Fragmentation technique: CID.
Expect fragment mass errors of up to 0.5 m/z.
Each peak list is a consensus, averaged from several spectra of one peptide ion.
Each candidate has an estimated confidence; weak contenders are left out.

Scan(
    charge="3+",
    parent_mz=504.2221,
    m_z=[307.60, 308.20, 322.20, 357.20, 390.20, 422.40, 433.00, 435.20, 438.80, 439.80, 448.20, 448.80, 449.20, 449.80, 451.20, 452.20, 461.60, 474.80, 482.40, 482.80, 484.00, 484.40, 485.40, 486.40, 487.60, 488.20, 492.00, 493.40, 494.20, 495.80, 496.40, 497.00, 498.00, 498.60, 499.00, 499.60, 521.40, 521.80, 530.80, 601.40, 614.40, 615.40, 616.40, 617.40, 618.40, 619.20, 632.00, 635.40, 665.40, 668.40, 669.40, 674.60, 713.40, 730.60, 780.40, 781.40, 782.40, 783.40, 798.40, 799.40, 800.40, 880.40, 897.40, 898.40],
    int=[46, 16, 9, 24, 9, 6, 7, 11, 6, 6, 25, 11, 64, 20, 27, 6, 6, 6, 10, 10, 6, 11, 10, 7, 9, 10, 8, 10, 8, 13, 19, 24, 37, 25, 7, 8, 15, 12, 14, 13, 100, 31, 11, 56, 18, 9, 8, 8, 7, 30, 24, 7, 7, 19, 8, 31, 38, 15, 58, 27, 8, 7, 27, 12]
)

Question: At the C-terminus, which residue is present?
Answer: Arginine, R.

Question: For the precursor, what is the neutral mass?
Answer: The neutral mass is 1509.644 Da, from (m/z − 1.00728) × 3.

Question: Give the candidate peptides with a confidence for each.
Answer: NYVEEYVYEM(ox)R (secure, 99%)

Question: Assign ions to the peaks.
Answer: y4 2+ (307.60), y2 (322.20), y5 2+ (357.20), y6 2+ (438.80), b7 2+ (449.20), y3 (451.20), y3 M+1 (452.20), b4-H2O (488.20), b8 2+ (530.80), y4 (614.40), y4 M+1 (615.40), y9 2+ (617.40), b5 (635.40), y5 (713.40), b6 (798.40), b6 M+1 (799.40), b7-NH3 (880.40), b7 (897.40), b7 M+1 (898.40)